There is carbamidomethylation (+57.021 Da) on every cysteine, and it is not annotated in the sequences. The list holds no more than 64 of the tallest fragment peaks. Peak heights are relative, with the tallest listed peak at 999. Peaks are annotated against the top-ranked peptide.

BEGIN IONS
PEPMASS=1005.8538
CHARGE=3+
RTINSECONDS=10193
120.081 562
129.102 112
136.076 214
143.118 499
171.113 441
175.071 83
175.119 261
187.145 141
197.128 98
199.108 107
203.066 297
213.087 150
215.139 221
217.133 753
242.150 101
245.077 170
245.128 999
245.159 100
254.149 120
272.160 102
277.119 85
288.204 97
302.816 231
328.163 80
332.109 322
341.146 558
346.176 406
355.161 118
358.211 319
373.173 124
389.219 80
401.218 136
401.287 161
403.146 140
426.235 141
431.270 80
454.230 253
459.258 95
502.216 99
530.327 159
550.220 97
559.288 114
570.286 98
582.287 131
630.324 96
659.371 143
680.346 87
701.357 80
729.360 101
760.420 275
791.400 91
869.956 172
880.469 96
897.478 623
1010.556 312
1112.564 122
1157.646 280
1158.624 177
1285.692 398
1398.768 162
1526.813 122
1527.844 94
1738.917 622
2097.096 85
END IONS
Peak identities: 175.119 (y1 +R) | 288.204 (y2 +L) | 401.287 (y3 +L) | 530.327 (y4 +E) | 659.371 (y5 +E) | 760.420 (y6 +T) | 897.478 (y7 +H) | 1010.556 (y8 +I) | 1157.646 (y9 +F) | 1285.692 (y10 +Q) | 1398.768 (y11 +I) | 1526.813 (y12 +Q) | 1738.917 (y14 +PD) | 869.956 (y14²⁺) | 171.113 (b2 +AV) | 373.173 (b4 +SD) | 502.216 (b5 +E) | 880.469 (y7-NH3) | 355.161 (b4-H2O) | 143.118 (a2) | 175.071 (SD-CO internal) | 187.145 (LT-CO internal) | 197.128 (LT-H2O internal) | 199.108 (TP internal) | 203.066 (SD internal) | 213.087 (PD internal) | 215.139 (LT internal) | 217.133 (PF-CO internal) | 242.150 (QI internal) | 245.077 (DE internal) | 245.128 (PF internal) | 254.149 (GLT-H2O internal) | 272.160 (GLT internal) | 277.119 (EF internal) | 328.163 (TPF-H2O internal) | 332.109 (SDE internal) | 341.146 (PDQ internal) | 346.176 (TPF internal) | 358.211 (PFL internal) | 389.219 (IQF internal) | 454.230 (LPDQ internal) | 459.258 (LTPF internal) | 582.287 (PDQIQ internal) | 729.360 (PDQIQF internal) | 120.081 (immonium F)
Possible sequences: {"AVSDEFGLTPFLPDQIQFIHTEELLR": "99%"}
PTMs: none
Chemical formula: C139H211N33O42
Intensity explained: 83%
Bonds covered: 16 of 25
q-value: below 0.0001
Protein match: Aspartate--ammonia ligase (asnA, B4F0D5)
Residues the ladder does not order: A1-V2, S3-D4, F6-L12, P13-D14

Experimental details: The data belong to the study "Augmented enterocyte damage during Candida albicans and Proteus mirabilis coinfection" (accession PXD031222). The study's record names Candida albicans and Proteus mirabilis HI4320. Sample details: strain: HI4320; medium: KBM cell culture medium; treatment: none (unconditioned medium); time: 5 h. Protease: trypsin. The measurements were made on Q Exactive HF.